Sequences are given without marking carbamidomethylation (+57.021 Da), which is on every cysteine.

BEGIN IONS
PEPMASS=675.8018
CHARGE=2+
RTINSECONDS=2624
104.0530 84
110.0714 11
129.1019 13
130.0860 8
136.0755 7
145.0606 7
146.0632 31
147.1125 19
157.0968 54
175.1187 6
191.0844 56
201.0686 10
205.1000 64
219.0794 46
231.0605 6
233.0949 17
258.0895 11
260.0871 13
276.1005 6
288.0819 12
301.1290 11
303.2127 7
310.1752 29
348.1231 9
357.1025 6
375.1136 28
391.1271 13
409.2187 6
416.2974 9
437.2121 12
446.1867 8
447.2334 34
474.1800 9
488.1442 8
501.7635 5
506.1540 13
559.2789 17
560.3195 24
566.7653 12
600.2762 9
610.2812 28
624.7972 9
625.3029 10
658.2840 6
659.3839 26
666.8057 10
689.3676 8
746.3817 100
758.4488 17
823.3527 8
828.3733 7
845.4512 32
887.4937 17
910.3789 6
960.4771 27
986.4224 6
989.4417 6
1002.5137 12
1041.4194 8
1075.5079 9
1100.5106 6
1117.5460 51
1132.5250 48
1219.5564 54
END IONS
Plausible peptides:
1. MSGDDVGELHYK [0.99]
Mods: none; Formula: C57H87N15O21S; Monoisotopic mass: 1349.5922 Da; Intensity explained: 68%; Cleavages seen: 10 of 11; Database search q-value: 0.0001; Protein's organism: Marchantia polymorpha
Matched peaks:
104.05 imm(M)
110.07 imm(H)
129.10 y1-H2O
130.09 y1-NH3
136.08 imm(Y)
145.06 SG internal
147.11 y1
157.10 VG internal
191.08 a2
201.07 b2-H2O
219.08 b2
231.06 DD internal
258.09 b3-H2O
260.09 SGD internal
276.10 b3
288.08 GDD internal
301.13 HY internal
310.18 y2
375.11 SGDD internal
391.13 b4
437.21 GELH internal
447.23 y3
488.14 b5-H2O
506.15 b5
560.32 y4
566.77 y10²⁺
610.28 y11²⁺
746.38 y6
845.45 y7
960.48 y8
1041.42 b10
1075.51 y9
1132.53 y10
1219.56 y11
Probably co-isolated: TMDDEVNELRK/2 at m/z 675.32, with b2 233.09, y2 303.21, b3 348.12, y3 416.30, y5 659.38, y6 758.45, y7 887.49, y8 1002.51, y9 1117.55

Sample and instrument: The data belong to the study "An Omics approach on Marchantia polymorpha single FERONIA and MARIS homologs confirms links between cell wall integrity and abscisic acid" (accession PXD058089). The origin of the sample is Marchantia polymorpha. The protease used was trypsin. Recorded with HCD fragmentation (instrument: Q Exactive Plus).